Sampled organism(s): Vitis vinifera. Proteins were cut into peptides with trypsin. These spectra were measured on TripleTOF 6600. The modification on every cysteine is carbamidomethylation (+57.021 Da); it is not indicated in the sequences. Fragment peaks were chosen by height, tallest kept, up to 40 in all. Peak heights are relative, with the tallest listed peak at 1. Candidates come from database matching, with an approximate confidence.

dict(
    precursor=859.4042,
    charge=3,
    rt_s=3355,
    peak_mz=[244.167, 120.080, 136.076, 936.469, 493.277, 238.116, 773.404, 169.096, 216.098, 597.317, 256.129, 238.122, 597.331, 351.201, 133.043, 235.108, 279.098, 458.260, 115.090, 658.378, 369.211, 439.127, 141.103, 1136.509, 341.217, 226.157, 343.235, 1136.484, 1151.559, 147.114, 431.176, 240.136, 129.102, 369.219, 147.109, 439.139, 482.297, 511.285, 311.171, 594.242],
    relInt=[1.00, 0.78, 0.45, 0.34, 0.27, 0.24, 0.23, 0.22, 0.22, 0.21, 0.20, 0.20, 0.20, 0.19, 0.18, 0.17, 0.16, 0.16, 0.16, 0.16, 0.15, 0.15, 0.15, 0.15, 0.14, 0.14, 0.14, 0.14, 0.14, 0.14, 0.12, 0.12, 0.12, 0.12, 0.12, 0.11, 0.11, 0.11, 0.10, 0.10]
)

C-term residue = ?
K, that is, lysine.

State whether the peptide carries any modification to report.
Modifications to report: none.

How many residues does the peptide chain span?
Residues: 23.

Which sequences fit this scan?
  AAPASILDTCYDFSQYDTVDVPK, probability 0.99

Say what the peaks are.
  115.090 a2
  120.080 F immonium
  129.102 y1-H2O
  133.043 C(cam) immonium
  136.076 Y immonium
  141.103 internal AP-CO
  147.114 y1
  169.096 internal AP
  216.098 internal SQ
  226.157 y2-H2O
  235.108 internal FS
  238.122 internal PAS-H2O
  240.136 b3
  244.167 y2
  256.129 internal PAS
  279.098 internal YD
  311.171 b4
  343.235 y3
  369.211 internal PASI
  431.176 internal DTVD
  439.127 internal CYD
  458.260 y4
  482.297 internal PASIL
  493.277 b6-H2O
  511.285 b6
  597.331 internal PASILD
  658.378 y6
  773.404 y7
  936.469 y8
  1151.559 y10

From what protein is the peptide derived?
Peptidase A1 domain-containing protein (VitviT2T_004945, A0ABY9BSL6), residues 389 to 411 (shared; other genes: 2).